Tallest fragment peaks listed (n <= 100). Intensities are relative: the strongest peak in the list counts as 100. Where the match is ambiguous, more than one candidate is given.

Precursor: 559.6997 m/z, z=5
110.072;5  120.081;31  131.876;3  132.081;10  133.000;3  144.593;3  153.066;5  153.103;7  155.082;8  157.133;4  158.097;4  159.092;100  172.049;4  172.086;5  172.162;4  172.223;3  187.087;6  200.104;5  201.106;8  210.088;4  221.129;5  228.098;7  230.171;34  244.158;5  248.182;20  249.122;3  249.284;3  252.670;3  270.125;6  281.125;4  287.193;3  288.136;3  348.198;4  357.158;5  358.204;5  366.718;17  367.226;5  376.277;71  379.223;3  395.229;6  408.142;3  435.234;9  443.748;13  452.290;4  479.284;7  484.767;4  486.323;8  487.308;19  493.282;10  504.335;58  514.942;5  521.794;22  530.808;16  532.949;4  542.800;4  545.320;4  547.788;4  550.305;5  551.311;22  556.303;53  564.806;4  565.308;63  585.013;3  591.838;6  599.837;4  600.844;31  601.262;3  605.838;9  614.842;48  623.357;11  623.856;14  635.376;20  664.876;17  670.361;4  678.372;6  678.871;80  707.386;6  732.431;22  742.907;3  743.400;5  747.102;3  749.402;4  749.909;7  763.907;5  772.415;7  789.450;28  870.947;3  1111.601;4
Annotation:
immonium W	159.092
b10 2+	678.871
y1	376.277
b8 2+	565.308
y2	504.335
b9 2+	614.842
cleaved tag	230.171
immonium F	120.081
y5	789.450
b7 2+	521.794
y4	732.431
y3	635.376
y2-NH3	487.308
y4 2+	366.718
b5 2+	443.748
b6 2+	493.282
b5-NH3 2+	435.234
b9-H2O 2+	605.838
internal GP	155.082
y2-H2O	486.323
y5 2+	395.229
internal TF-CO	221.129
internal PMQ	357.158
b11 3+	514.942
b1	367.226
immonium H	110.072
y2-NH3 2+	244.158
y4-NH3 2+	358.204
b7 3+	348.198
b8-H2O	1111.601
b6-NH3 2+	484.767
b10-NH3 2+	670.361
b14-NH3 2+	870.947
y2 2+	252.670
b4 2+	379.223
internal TF	249.122
Candidate: [TMT6plex]-HRPHEVGSVQWAGSTFGPMQK[TMT6plex], probability 0.99
Modifications: a TMT 6/10/11-plex tag on the N-terminus and a TMT 6/10/11-plex tag on K21; Monoisotopic mass: 2793.4539 Da; Precursor error: +2.9 ppm; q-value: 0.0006; Protein: Beta-adducin (ADD2, P35612); Protein positions: 337-357; Measured neutral mass: 2793.462 Da; Order not fixed by the main ion series: R2-H4, A12-F16

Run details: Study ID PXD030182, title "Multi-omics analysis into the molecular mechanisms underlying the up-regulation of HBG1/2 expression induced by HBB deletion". The sample was taken from Homo sapiens. Sample details: strain: HUDEP2; material: cells; mixed conditions: wild type and HBB knockout. Digestion of the proteins employed trypsin. Instrument: LTQ Orbitrap; fragmentation: HCD.